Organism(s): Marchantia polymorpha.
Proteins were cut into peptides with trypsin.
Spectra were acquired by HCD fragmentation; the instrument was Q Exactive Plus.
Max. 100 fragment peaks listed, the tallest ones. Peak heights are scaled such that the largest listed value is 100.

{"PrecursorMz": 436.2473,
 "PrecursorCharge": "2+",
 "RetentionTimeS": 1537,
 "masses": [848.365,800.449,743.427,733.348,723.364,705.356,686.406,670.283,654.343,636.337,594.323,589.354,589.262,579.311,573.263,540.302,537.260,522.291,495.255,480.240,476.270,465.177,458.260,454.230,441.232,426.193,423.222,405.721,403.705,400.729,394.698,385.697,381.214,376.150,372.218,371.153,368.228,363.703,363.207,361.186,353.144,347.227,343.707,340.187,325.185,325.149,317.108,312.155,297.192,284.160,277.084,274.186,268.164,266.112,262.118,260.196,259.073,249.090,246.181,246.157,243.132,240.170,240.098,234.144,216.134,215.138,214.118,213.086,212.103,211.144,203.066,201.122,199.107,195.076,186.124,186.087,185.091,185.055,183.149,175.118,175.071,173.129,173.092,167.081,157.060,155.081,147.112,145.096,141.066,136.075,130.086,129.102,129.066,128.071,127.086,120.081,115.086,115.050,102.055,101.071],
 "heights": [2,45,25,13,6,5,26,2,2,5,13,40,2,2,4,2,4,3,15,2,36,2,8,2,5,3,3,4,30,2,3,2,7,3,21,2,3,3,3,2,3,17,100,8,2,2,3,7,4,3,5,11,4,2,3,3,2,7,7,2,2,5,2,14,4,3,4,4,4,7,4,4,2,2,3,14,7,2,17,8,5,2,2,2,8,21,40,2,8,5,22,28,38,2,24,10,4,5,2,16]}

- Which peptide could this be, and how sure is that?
  #1 AGGPIETVK [almost certain, 99%]

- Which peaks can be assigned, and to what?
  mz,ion
101.071,a2
102.055,imm(E)
115.050,int. GG
127.086,int. GP-28
129.066,b2
129.102,y1-18
130.086,y1-17
147.112,y1
155.081,int. GP
173.129,int. TV-28
183.149,int. PI-28
186.087,b3
201.122,int. TV
211.144,int. PI
212.103,int. GGP
215.138,int. IE-28
243.132,int. IE
246.181,y2
268.164,int. GPI
325.185,int. GGPI
340.187,int. PIE
343.707,y6^2
347.227,y3
363.703,y7-17^2
372.218,y7^2
400.729,y8^2
441.232,int. PIET
458.260,y4-18
476.270,y4
540.302,int. PIETV
589.354,y5
686.406,y6
743.427,y7
800.449,y8

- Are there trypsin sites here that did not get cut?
  No missed sites.

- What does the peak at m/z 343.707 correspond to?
  mz=343.707; ion=y6^2; description=the last 6 residues (PIETVK), charge 2+

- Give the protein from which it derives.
  HTH cro/C1-type domain-containing protein (AXG93_2423s1320, A0A176VQ67), residues 38 to 46.